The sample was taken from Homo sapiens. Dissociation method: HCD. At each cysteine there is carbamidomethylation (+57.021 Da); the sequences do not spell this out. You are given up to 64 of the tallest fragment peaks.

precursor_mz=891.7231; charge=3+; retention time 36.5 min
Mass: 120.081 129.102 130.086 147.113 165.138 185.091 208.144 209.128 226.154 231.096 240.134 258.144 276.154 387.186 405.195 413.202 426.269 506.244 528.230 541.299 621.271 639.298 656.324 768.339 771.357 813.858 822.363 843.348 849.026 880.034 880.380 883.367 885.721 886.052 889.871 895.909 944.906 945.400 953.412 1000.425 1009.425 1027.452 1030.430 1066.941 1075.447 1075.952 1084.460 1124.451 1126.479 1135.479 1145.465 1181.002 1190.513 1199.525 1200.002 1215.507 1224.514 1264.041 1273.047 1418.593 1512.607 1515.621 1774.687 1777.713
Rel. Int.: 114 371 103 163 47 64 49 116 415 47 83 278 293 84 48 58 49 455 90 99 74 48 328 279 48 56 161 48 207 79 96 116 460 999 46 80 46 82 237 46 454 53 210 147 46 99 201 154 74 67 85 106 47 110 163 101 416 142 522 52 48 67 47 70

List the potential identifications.
KPSIDDSRPMSANEDFDFDTEEK (0.99)

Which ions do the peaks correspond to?
147.113 y1 +K | 276.154 y2 +E | 405.195 y3 +E | 506.244 y4 +T | 621.271 y5 +D | 768.339 y6 +F | 883.367 y7 +D | 1030.430 y8 +F | 1145.465 y9 +D | 1774.687 y15 | 1009.425 y17^2 +SR | 1066.941 y18^2 +D | 1124.451 y19^2 +D | 1181.002 y20^2 +I | 1224.514 y21^2 +S | 1273.047 y22^2 +P | 849.026 y22^3 | 226.154 b2 +KP | 426.269 b4 +SI | 541.299 b5 +D | 656.324 b6 +D | 822.363 b15^2 | 895.909 b16^2 +F | 953.412 b17^2 +D | 1084.460 b19^2 +FD | 1199.525 b21^2 +TE | 1264.041 b22^2 +E | 129.102 y1-H2O | 130.086 y1-NH3 | 258.144 y2-H2O | 387.186 y3-H2O | 1000.425 y17-H2O^2 | 1215.507 y21-H2O^2 | 208.144 b2-H2O | 209.128 b2-NH3 | 639.298 b6-NH3 | 813.858 b15-NH3^2 | 944.906 b17-NH3^2 | 1075.447 b19-H2O^2 | 1075.952 b19-NH3^2 | 1126.479 b20-NH3^2 | 1190.513 b21-H2O^2 | 885.721 prec-H2O^3 | 886.052 prec-NH3^3 | 185.091 internal PS | 231.096 internal TE | 413.202 internal PSID | 528.230 internal PSIDD | 120.081 imm. F | 945.400 b17-NH3^2 iso1